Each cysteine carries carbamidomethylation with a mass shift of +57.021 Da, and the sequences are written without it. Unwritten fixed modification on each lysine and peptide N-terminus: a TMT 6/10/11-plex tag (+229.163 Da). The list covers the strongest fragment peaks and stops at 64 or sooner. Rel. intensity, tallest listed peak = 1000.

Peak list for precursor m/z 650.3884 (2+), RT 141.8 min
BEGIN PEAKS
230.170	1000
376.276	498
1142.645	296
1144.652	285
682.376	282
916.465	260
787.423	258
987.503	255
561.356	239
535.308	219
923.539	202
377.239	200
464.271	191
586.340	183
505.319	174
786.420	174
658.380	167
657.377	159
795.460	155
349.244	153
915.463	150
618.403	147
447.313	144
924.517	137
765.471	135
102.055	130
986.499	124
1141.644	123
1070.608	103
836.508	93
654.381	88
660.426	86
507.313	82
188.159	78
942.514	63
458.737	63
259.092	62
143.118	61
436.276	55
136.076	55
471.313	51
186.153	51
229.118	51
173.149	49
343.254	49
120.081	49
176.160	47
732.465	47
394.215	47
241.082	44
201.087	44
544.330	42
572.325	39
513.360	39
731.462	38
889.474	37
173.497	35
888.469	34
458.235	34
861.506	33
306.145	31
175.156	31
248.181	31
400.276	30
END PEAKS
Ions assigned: y1 (376.28) | y2 (505.32) | y3 (618.40) | y4 (765.47) | y5 (836.51) | y6 (923.54) | b1 (377.24) | b2 (464.27) | b3 (535.31) | b4 (682.38) | b5 (795.46) | a1 (349.24) | a2 (436.28) | a3 (507.31) | a4 (654.38) | SAF internal (306.15) | immonium E (102.06) | immonium F (120.08) | intact tag (230.17)
Best candidate: FSAFLEK
Confidence in the match: 99%
Elemental formula: C57[13C]8H100N10[15N]2O15
Monoisotopic mass: 1298.7640 Da
Precursor neutral mass: 1298.762 Da
Order not shown by the fragments: none
Apparently also in the isolation window: LQDAEEAVEAVNAK/3 at m/z 649.03, with y2 (447.31) | b2 (471.31) | y3 (561.36) | b3 (586.34) | b4 (657.38) | y4 (660.43) | y5 (731.46) | b5 (786.42) | b6 (915.46) | b7 (986.50)

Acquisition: Sample organism: Sus scrofa domesticus. Digestion of the proteins employed trypsin. The instrument in this experiment was Orbitrap Fusion; ions were fragmented by HCD.